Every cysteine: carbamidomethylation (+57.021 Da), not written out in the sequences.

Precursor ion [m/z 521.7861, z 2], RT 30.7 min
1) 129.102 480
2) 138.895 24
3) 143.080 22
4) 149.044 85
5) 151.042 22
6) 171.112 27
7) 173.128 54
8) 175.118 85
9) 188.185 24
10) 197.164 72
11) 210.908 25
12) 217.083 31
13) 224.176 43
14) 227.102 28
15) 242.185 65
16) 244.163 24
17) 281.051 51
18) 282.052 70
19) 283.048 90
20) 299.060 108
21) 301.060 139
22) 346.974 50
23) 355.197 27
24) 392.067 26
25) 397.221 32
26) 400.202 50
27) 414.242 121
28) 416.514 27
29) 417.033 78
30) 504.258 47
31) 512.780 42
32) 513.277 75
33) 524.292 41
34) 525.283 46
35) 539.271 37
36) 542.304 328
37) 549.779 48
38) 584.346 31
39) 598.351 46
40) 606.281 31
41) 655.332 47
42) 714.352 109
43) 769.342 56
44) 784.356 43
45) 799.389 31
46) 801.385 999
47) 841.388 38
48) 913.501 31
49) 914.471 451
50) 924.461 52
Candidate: KLSGDQPAAR [0.99]
Formula: C43H75N15O15
Monoisotopic mass: 1041.5567 Da
Matched intensity: 53%
Backbone bonds with an ion: 6 of 9
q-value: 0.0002
Protein: Treacle protein (TCOF1, Q13428)
Position in protein: 1348-1357
Organism: Homo sapiens
Observed mass: 1041.558 Da
Stretches of unproven order: G4-D5, P7-A9
Fragment annotation: [(143.080, "int. AA"), (175.118, "y1"), (224.176, "b2-H2O"), (242.185, "b2"), (397.221, "y4-NH3"), (414.242, "y4"), (512.780, "p-H2O²⁺"), (513.277, "p-NH3²⁺"), (525.283, "y5-NH3"), (542.304, "y5"), (714.352, "y7"), (784.356, "y8-NH3"), (801.385, "y8"), (914.471, "y9")]

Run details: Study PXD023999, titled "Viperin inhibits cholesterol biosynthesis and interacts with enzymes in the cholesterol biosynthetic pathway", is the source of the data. Source species: Homo sapiens. Experimental condition: strain: HEK293T; material: cells; genotype: 3x-FLAG empty vector; treatment: anti-FLAG pull-down; extract: anti-FLAG immunoprecipitation. Proteolysis was carried out with trypsin. MS2 spectra: HCD, acquired on Orbitrap Fusion.